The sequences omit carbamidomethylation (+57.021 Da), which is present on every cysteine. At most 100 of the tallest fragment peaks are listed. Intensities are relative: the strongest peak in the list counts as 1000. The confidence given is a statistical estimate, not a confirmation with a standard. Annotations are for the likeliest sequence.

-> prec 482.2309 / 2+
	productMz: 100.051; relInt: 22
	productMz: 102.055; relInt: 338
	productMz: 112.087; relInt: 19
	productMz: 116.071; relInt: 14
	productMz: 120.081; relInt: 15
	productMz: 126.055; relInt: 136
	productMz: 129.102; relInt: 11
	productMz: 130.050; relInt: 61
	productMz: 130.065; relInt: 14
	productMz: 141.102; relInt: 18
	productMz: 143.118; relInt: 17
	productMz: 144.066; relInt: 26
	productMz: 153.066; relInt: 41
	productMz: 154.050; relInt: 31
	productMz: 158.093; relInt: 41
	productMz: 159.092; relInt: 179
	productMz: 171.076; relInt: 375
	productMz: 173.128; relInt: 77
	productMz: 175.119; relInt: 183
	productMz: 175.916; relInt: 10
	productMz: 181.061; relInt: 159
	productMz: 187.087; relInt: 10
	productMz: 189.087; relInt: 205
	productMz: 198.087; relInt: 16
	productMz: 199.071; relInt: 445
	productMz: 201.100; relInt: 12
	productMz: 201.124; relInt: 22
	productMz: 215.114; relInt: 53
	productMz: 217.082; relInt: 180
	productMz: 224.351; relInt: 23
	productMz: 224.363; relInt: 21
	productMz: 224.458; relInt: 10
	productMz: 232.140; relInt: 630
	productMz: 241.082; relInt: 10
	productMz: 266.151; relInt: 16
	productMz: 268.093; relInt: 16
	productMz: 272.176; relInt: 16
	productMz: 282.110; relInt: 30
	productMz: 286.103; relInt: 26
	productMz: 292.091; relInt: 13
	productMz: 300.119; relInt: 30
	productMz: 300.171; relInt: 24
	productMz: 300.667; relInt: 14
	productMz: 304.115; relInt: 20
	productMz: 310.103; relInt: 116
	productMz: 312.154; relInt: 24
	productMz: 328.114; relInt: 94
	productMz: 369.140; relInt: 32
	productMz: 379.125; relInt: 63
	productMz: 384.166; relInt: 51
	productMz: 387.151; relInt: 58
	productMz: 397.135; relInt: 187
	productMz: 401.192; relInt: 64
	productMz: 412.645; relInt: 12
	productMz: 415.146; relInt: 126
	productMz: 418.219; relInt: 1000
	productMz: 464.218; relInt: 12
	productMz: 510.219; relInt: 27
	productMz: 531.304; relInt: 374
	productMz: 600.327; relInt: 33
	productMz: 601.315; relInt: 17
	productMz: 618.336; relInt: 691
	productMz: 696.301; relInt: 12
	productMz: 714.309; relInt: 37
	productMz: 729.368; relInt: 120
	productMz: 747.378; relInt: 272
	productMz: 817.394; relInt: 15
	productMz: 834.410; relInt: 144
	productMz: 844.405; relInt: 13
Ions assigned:
102.055,a1
112.087,Imm-R-17
158.093,y1-17
159.092,Imm-W
173.128,internal SL-28
175.119,y1
189.087,a2
199.071,b2-18
201.124,internal SL
215.114,y2-17
217.082,b2
232.140,y2
272.176,internal LW-28
286.103,internal SES-18
300.171,internal LW
300.667,y5-18^2
304.115,internal SES
328.114,b3-18
401.192,y3-17
415.146,b4-18
418.219,y3
531.304,y4
600.327,y5-18
601.315,y5-17
618.336,y5
714.309,b6-18
729.368,y6-18
747.378,y6
834.410,y7
Ranked matches: {"ESESLWGR": "99%"}
Mods: none
Monoisotopic mass: 962.4458 Da
Mass error: +1.5 ppm
Matched intensity: 75%
Backbone bonds with an ion: 7 of 7
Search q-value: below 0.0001
Order not fixed by the main ion series: none

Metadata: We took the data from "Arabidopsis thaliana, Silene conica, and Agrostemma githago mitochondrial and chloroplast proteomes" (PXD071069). The sample: organism: Arabidopsis thaliana; strain: Col-0; material: purified chloroplasts from rosette leaves; time: about 9 weeks after sowing; medium: potting mix, short day (10 h light); extract: PreOmics iST lysis, S-trap tryptic digest. Protease used: trypsin. Peptides were fragmented with HCD and the spectra were recorded on Q Exactive HF.